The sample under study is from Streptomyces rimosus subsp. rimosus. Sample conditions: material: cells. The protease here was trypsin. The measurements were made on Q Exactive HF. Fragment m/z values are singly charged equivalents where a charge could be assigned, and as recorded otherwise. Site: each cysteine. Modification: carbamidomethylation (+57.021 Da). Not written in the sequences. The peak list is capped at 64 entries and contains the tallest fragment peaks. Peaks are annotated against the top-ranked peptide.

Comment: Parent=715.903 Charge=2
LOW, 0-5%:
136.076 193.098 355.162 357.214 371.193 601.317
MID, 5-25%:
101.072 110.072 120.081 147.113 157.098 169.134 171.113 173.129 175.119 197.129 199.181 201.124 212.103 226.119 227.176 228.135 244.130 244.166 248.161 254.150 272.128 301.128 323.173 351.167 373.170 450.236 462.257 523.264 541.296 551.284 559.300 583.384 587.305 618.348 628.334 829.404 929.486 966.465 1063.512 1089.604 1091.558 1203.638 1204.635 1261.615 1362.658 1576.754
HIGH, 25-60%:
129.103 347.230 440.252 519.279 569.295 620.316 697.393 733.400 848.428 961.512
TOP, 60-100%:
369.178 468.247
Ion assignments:
- y1 +R, 175.119
- y4 +GYQ, 523.264
- y5 +P, 620.316
- y6 +L, 733.400
- y7 +D, 848.428
- y8 +L, 961.512
- y9 +K, 1089.604
- y10 +D, 1204.635
- b2 +LL, 227.176
- b5 +DKL, 583.384
- a2, 199.181
- immonium Q, 101.072
- immonium Y, 136.076
Proposed peptide: LLDKLDLPGYQR, 0.99
Modifications: none; Bond coverage: 8 of 11; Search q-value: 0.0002; Protein: asparagine synthase (glutamine-hydrolyzing) (asnO2, A0ABY3YU25); Location: 422-433; Species: Streptomyces rimosus